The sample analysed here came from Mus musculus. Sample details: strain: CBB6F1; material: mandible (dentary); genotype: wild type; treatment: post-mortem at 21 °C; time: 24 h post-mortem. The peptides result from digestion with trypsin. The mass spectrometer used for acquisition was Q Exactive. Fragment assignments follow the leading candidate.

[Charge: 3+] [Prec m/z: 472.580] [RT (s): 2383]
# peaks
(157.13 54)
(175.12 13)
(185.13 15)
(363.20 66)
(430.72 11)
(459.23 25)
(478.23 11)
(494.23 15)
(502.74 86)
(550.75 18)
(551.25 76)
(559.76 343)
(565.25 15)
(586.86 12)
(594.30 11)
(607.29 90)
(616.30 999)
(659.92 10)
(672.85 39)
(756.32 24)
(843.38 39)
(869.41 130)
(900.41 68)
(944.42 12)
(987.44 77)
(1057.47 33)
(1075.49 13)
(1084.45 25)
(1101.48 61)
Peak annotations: 157.13 = a2, 175.12 = y1, 185.13 = b2, 363.20 = y3, 430.72 = y7++, 459.23 = y8++, 478.23 = y4, 494.23 = y9-NH3++, 502.74 = y9++, 550.75 = y10-H2O++, 551.25 = y10-NH3++, 559.76 = y10++, 616.30 = y11++, 672.85 = y12++, 900.41 = y8-NH3, 987.44 = y9-NH3
Leading candidate: AIINSGPREDSTR, very high
Mods: none; Monoisotopic mass: 1414.7165 Da; Explained intensity: 80%; Bonds covered: 9 of 12; Protein match: Small ribosomal subunit protein uS7 (Rps5, P97461); Organism: Mus musculus; Specificity: one end was not made by the enzyme; Order taken from the database: P7-E9, S11-T12